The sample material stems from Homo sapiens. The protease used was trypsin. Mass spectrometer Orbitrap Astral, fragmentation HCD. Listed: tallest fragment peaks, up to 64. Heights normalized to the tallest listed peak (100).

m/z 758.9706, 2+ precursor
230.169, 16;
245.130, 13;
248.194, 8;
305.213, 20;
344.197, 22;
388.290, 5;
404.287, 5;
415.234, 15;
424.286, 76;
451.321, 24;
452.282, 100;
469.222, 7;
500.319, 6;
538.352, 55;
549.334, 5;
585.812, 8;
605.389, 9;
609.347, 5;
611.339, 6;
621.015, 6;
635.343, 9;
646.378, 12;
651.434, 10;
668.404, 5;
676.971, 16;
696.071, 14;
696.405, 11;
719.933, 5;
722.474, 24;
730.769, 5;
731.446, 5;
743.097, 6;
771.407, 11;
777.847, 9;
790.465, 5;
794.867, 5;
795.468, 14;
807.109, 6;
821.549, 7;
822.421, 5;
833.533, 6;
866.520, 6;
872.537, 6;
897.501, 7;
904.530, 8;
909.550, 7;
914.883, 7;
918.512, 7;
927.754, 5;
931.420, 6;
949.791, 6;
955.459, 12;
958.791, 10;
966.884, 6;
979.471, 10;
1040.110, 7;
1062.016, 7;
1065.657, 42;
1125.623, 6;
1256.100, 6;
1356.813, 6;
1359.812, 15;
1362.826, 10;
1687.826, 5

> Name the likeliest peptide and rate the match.
[TMTpro]-FPFVALSK[TMTpro] [almost certain]

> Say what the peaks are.
int. PF 245.13, cleaved tag 305.21, int. PFV 344.20, int. PFVA 415.23, a1 424.29, y1 451.32, b1 452.28, y2 538.35, b2 549.33, y3 651.43, a3 668.40, b3 696.41, y4 722.47, b4 795.47, y5 821.55, b5 866.52, y7 1065.66

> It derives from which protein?
Alkaline phosphatase, tissue-nonspecific isozyme (ALPL, P05186), residues 92 to 99.

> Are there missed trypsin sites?
The peptide contains none.

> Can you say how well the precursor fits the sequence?
Error in ppm: -2.9 (calculated m/z 758.9728).

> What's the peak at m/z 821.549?
That's y5 at m/z 821.549, in other words the last 5 residues (VALSK), charge 1+.